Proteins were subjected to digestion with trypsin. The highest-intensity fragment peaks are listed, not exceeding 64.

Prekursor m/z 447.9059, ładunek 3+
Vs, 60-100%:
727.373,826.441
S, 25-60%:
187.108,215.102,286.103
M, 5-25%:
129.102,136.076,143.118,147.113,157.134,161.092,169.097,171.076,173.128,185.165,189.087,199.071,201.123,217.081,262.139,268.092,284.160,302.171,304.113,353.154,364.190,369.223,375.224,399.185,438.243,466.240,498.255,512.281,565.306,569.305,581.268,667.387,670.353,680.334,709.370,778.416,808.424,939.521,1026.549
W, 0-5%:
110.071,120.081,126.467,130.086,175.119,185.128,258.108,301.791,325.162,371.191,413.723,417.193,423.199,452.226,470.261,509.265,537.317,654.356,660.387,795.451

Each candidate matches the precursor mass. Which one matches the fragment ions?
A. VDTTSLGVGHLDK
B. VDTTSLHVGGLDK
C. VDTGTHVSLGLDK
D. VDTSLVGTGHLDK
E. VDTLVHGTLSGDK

The answer is VDTSLVGTGHLDK, option D. Totals of matched b and y ions: 8 for A, 6 for B, 5 for C, 14 for D and 5 for E.

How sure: confident
Ions assigned: 110.071 [immonium H], 129.102 [y1-H2O], 130.086 [y1-NH3], 147.113 [y1], 161.092 [internal TS-CO], 171.076 [internal TS-H2O], 173.128 [internal SL-CO], 187.108 [a2], 189.087 [internal TS], 199.071 [internal DT-H2O], 201.123 [internal SL], 215.102 [b2], 217.081 [internal DT], 262.139 [y2], 284.160 [internal TSL-H2O], 286.103 [internal DTS-H2O], 302.171 [internal TSL], 304.113 [internal DTS], 353.154 [internal GTGH], 364.190 [y7++], 375.224 [y3], 413.723 [y8++], 423.199 [internal GHLD], 470.261 [y9++], 498.255 [b5-H2O], 512.281 [y4], 569.305 [y5], 670.353 [y6], 709.370 [y7-H2O], 727.373 [y7], 808.424 [y8-H2O], 826.441 [y8], 939.521 [y9], 1026.549 [y10]